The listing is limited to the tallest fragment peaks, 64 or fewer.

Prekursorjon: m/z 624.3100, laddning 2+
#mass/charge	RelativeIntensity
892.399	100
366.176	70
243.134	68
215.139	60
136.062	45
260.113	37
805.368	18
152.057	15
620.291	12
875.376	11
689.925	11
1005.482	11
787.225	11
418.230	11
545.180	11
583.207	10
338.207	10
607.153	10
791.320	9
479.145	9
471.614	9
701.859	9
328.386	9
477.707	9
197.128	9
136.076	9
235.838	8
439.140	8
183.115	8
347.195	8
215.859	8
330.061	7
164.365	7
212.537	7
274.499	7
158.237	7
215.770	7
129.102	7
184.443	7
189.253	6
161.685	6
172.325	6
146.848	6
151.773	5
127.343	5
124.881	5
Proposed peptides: {"ELISNASDAAEK": "very high, 99%"}
Chemical formula: C51H86N14O22 | Theoretical neutral mass: 1246.6041 Da | Share of listed intensity explained: 43% | Cleavages seen: 6 of 11 | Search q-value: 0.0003 | Measured neutral mass: 1246.605 Da | Residues the ladder does not order: E1-L2, N5-A6, S7-D8, A10-K12
Fragment assignments: 129.10 y1-H2O | 215.14 a2 | 243.13 b2 | 338.21 b3-H2O | 347.20 y3 | 418.23 y4 | 620.29 y6 | 805.37 y8 | 875.38 y9-NH3 | 892.40 y9 | 1005.48 y10

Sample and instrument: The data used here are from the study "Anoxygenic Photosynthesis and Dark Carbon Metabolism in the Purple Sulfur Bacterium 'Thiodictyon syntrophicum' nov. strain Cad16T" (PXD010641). Source organism: Candidatus Thiodictyon syntrophicum str. Cad16. Sample details: strain: Cad16T; genome: GCA_002813775.1; material: cells from in situ dialysis bag culture; medium: autotrophic Pfennig's medium II; setting: Lake Cadagno chemocline, in situ. Proteins were digested with trypsin. The fragmentation method was HCD, and the measurements were made on Q Exactive.